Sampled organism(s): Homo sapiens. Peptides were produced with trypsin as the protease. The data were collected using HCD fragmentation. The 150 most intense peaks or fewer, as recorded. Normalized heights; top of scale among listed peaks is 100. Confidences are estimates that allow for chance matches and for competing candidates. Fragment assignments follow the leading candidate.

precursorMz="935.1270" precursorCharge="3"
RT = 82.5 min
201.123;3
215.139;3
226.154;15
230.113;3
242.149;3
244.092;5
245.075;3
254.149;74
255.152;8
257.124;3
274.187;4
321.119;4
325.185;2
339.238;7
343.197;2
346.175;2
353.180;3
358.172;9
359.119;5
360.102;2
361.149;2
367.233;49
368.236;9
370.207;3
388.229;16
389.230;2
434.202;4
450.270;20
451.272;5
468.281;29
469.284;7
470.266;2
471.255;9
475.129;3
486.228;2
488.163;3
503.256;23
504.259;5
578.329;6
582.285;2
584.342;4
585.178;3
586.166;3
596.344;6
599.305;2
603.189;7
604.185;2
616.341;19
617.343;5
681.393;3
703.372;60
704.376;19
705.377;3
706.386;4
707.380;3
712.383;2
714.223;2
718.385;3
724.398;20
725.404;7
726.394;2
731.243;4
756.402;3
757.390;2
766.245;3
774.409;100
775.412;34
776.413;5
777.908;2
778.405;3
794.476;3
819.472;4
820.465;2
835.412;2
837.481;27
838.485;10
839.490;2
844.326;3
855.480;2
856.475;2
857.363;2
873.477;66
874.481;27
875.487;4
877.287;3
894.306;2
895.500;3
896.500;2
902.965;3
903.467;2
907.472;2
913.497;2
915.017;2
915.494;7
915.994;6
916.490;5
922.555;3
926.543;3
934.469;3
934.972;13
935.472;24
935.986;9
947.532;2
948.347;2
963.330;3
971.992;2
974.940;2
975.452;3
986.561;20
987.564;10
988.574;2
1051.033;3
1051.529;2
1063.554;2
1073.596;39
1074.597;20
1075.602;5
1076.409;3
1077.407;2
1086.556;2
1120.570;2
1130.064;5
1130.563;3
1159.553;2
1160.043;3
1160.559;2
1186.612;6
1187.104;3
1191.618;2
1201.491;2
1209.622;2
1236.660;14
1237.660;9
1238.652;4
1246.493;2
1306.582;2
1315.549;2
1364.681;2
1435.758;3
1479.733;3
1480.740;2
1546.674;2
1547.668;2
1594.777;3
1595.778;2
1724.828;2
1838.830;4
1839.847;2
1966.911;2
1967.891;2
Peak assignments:
274.187  y2 +VR
388.229  y3 +N
503.256  y4 +D
616.341  y5 +L
703.372  y6 +S
774.409  y7 +A
873.477  y8 +V
986.561  y9 +L
1073.596  y10 +S
1236.660  y11 +Y
1479.733  y13 +DQ
1594.777  y14 +D
1838.830  y16 +DE
1966.911  y17 +Q
254.149  b2 +[+43.0058]-PL
367.233  b3 +L
468.281  b4 +T
596.344  b5 +Q
724.398  b6 +Q
837.481  b7 +I
486.228  y4-NH3
756.402  y7-H2O
974.940  y17-H2O++
1159.553  y20-H2O++
450.270  b4-H2O
578.329  b5-H2O
706.386  b6-H2O
819.472  b7-H2O
947.532  b8-H2O
226.154  a2
339.238  a3
201.123  int. SL
215.139  int. LT
230.113  int. TQ
242.149  int. QI
244.092  int. QD
245.075  int. DE
257.124  int. QQ
325.185  int. LTQ-H2O
343.197  int. LTQ
358.172  int. TQQ
359.119  int. DDQ
360.102  int. DED
370.207  int. QQI
471.255  int. LTQQ
475.129  int. DEDD
488.163  int. QDED
255.152  b2 isotope
368.236  b3 isotope
389.230  y3 isotope
451.272  b4-H2O isotope
469.284  b4 isotope
504.259  y4 isotope
617.343  y5 isotope
704.376  y6 isotope
705.377  y6 2nd isotope
725.404  b6 isotope
775.412  y7 isotope
776.413  y7 2nd isotope
838.485  b7 isotope
839.490  b7 2nd isotope
874.481  y8 isotope
875.487  y8 2nd isotope
987.564  y9 isotope
988.574  y9 2nd isotope
1074.597  y10 isotope
1075.602  y10 2nd isotope
1237.660  y11 isotope
1238.652  y11 2nd isotope
1480.740  y13 isotope
1595.778  y14 isotope
1839.847  y16 isotope
Proposed sequence: [+43.0058]-PLLTQQIQDEDDQYSLVASLDNVR
Match probability: 0.99
Mods: carbamylation on the N-terminus
Formula: C119H191N33O45
Calculated monoisotopic mass: 2802.3672 Da
Precursor error: -2.9 ppm
Matched intensity: 78%
Bond coverage: 19 of 23
Order not fixed by the main ion series: P1-L2, D9-E10, D12-Q13, V23-R24